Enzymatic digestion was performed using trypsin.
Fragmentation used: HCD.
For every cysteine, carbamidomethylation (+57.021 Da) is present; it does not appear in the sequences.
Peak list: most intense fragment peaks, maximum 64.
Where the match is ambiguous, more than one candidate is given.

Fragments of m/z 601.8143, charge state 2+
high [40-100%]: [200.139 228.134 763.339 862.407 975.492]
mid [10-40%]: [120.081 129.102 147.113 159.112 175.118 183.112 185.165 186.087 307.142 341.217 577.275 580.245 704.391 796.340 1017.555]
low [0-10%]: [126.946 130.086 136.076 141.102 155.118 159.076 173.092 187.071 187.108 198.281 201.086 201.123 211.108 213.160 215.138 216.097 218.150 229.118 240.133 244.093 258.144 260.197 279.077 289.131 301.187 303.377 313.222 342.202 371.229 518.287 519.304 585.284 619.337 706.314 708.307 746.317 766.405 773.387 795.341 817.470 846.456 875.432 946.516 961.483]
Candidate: NILVGEGNVCK - 99%
PTMs: only the fixed ones; Calculated mass: 1201.6125 Da; Share of listed intensity explained: 65%; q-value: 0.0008; Neutral mass: 1201.614 Da; Order not fixed by the main ion series: N1-I2, G7-V9
Interpreted peaks: 147.113 is y(1), 307.142 is y(2), 577.275 is y(5), 706.314 is y(6), 763.339 is y(7), 862.407 is y(8), 975.492 is y(9), 228.134 is b(2), 341.217 is b(3), 129.102 is y(1)-H2O, 130.086 is y(1)-NH3, 289.131 is y(2)-H2O, 746.317 is y(7)-NH3, 211.108 is b(2)-NH3, 200.139 is a(2), 313.222 is a(3), 159.076 is int(GE-CO), 185.165 is int(LV-CO), 187.071 is int(GE), 213.160 is int(LV), 244.093 is int(GEG)